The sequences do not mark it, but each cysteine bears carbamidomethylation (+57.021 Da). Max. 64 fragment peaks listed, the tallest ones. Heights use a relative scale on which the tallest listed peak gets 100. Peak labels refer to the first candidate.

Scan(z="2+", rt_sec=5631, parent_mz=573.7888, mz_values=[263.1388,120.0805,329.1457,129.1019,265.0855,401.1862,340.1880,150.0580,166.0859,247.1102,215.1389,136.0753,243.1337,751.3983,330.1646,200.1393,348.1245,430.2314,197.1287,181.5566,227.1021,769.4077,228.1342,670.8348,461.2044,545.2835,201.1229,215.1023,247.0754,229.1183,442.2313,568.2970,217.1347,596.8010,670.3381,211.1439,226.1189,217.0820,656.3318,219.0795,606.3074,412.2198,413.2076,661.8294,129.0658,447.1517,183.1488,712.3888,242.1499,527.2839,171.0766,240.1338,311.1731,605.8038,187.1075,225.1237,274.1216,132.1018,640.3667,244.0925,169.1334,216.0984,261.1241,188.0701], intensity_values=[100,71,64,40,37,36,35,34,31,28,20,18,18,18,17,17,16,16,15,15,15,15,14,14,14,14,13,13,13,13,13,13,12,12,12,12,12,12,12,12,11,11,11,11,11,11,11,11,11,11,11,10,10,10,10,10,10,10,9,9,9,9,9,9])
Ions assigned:
y1: 150.0580
y2: 265.0855
b2: 216.0984
b4: 430.2314
b5: 527.2839
b6: 640.3667
b7: 769.4077
y2-H2O: 247.0754
b3-H2O: 311.1731
b4-H2O: 412.2198
b4-NH3: 413.2076
b7-H2O: 751.3983
Proposed peptides:
1. QSITPIEIDM [0.99]
Modifications: none; Chemical formula: C49H83N11O18S; Theoretical neutral mass: 1145.5638 Da; Error: -0.7 ppm; Intensity explained: 17%; Protein's organism: Homo sapiens; Peptide ends: one end was not made by the enzyme

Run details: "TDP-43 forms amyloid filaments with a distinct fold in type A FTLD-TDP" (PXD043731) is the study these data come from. Species: Homo sapiens. Proteins were subjected to digestion with chymotrypsin. For these measurements the instrument was Orbitrap Eclipse and fragmentation was done by HCD.